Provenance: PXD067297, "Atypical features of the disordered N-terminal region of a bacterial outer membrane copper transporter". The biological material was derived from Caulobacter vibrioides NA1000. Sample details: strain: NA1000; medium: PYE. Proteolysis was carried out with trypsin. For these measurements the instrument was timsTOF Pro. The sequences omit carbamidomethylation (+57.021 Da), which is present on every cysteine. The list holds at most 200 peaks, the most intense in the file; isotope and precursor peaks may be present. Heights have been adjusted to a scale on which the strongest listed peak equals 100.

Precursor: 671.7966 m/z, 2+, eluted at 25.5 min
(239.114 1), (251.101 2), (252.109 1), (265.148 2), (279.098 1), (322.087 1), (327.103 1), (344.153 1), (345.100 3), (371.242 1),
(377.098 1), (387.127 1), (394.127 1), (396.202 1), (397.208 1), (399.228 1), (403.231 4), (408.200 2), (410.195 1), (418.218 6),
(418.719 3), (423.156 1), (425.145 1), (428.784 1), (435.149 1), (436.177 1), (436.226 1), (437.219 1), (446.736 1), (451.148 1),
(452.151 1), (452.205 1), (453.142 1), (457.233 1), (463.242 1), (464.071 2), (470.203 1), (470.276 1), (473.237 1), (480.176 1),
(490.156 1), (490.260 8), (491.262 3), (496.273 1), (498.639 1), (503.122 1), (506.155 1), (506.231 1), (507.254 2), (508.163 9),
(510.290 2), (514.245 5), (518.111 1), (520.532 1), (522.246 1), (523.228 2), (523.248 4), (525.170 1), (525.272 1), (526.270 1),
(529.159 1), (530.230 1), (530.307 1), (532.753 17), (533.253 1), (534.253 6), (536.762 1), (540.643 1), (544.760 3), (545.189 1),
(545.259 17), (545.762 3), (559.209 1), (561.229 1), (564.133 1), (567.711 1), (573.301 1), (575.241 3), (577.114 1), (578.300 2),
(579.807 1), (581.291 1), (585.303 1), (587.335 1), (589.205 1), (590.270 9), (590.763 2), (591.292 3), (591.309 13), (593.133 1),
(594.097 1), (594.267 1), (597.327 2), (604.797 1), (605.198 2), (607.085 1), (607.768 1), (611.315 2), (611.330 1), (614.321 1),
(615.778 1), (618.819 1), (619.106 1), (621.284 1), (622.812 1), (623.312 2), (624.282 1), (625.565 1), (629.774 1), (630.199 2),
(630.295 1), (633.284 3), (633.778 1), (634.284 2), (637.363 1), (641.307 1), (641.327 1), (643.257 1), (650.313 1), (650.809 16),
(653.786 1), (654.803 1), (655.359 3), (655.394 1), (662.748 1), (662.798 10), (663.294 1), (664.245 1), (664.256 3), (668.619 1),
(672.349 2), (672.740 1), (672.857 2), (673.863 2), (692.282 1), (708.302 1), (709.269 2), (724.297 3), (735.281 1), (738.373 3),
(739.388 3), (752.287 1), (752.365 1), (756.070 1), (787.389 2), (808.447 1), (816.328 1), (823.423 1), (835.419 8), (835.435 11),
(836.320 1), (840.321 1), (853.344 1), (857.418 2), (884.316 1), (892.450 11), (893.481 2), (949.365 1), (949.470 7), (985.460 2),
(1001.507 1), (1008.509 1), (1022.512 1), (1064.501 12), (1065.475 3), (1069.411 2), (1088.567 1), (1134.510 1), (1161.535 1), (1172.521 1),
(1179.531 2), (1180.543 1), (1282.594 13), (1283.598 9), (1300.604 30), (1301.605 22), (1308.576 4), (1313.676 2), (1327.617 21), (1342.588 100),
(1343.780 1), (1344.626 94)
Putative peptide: YDN[Deamidated]GGPFTSEVR
Chance of being right: 0.99
Not ruled out: n/a
PTMs: deamidation on N3
Molecular formula: C58H83N15O22
Intensity explained: 37%
Backbone bonds with an ion: 10 of 11
Protein: TonB-dependent receptor (CCNA_01021, A0A0H3C6A4)
Species: Caulobacter vibrioides
Observed mass: 1341.579 Da
Residues whose order the peaks leave open: V11-R12
Ion assignments:
251.10 → a_2
279.10 → b_2
377.10 → b_3-17
394.13 → b_3
403.23 → y_3
418.22 → y_7^2
418.72 → y_7^2+i
446.74 → y_8^2
451.15 → b_4
473.24 → y_4-17
480.18 → a_5
490.16 → b_5-18
490.26 → y_4
491.26 → y_4+i
508.16 → b_5
532.75 → y_10^2
533.25 → y_10^2+i
573.30 → y_5-18
590.27 → y_11^2
591.31 → y_5
662.80 → prec-18^2
663.29 → prec-18^2+i
724.30 → a_7
738.37 → y_6
752.29 → b_7
835.44 → y_7
836.32 → b_8-17
853.34 → b_8
892.45 → y_8
949.47 → y_9
1064.50 → y_10
1069.41 → b_10
1161.54 → y_11-18
1179.53 → y_11
1180.54 → y_11+i
1342.59 → prec